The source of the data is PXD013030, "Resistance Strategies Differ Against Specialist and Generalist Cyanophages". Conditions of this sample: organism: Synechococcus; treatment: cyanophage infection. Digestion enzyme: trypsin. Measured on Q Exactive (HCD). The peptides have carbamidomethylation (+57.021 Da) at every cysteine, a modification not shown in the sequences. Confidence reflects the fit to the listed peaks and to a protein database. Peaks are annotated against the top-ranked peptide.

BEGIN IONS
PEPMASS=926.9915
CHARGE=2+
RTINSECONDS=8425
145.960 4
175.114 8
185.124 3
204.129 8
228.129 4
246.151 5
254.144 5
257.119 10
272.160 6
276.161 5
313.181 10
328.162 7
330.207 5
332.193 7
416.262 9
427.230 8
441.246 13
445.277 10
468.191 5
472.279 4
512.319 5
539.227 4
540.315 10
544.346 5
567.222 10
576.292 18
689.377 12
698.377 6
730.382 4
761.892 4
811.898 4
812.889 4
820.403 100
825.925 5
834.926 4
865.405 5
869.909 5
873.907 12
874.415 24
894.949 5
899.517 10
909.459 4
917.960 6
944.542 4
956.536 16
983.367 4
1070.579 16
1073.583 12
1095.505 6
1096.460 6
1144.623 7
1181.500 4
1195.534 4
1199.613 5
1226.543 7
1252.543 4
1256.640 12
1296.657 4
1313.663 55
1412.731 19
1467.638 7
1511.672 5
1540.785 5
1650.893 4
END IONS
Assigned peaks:
y4	416.26
y5 +C	576.29
y6 +I	689.38
y8 +PI	899.52
y9 +G	956.54
y10 +N	1070.58
y11 +E	1199.61
y12 +G	1256.64
y13 +G	1313.66
y14 +V	1412.73
y15 +Q	1540.79
y16++ +Q	834.93
b4	441.25
b5 +V	540.32
y15-H2O++	761.89
y16-H2O++	825.93
a5	512.32
AQQ internal	328.16
AQQV internal	427.23
Candidates, best first:
  IAQQVGGENGPIICGLAR - 99%
Mass error: +3.2 ppm; Matched intensity: 38%; Order not fixed by the main ion series: I1-A2, P11-I12, G15-R18